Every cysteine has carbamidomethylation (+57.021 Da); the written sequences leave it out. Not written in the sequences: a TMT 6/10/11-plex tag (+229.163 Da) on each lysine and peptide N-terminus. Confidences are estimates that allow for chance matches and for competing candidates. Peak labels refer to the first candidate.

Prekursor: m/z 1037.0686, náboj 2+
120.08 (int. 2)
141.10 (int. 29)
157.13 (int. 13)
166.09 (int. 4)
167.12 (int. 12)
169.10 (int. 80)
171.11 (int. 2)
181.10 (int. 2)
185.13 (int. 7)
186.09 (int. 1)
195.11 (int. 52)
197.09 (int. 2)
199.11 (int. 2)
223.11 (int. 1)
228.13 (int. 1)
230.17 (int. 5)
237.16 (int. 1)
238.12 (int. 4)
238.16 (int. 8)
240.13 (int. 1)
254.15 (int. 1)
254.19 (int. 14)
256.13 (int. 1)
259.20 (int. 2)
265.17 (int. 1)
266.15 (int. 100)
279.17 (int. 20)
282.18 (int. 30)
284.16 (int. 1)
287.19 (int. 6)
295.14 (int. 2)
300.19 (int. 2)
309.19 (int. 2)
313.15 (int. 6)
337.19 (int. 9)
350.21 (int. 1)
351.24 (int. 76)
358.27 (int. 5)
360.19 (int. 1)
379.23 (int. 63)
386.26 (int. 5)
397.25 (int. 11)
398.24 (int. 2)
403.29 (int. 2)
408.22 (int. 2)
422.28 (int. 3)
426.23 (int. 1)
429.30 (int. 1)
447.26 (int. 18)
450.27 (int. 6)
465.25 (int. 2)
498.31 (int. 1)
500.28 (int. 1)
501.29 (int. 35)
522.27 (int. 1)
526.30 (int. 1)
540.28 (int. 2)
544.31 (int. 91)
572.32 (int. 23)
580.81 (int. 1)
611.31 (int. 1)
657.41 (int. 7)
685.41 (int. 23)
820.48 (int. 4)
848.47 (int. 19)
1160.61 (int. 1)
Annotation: immonium F 120.08; y1 166.09; GGA internal 186.09; GGL internal 228.13; whole tag 230.17; PTG-H2O internal 238.12; AAP internal 240.13; PTG internal 256.13; a1 259.20; APP internal 266.15; y2 279.17; PAI internal 282.18; b1 287.19; PTGG internal 313.15; AAPP internal 337.19; y3 350.21; a2 358.27; PPAI internal 379.23; b2 386.26; PTGGL internal 426.23; y4 447.26; b3 501.29; y5 544.31; b4 572.32; a5 657.41; b5 685.41; a6 820.48; b6 848.47; b10 1160.61
Hits: {"GVDALYPTGGLGGAAPPAIF": 0.99}
Cleavage: one end was not made by the enzyme

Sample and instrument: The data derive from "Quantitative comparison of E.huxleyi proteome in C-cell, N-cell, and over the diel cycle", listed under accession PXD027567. Taxonomy: Emiliania huxleyi. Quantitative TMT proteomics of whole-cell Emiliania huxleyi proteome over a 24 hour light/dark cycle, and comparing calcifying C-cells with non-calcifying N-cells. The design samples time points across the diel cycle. Digestion: trypsin. Fragmentation was carried out by HCD, with Q Exactive HF as the instrument.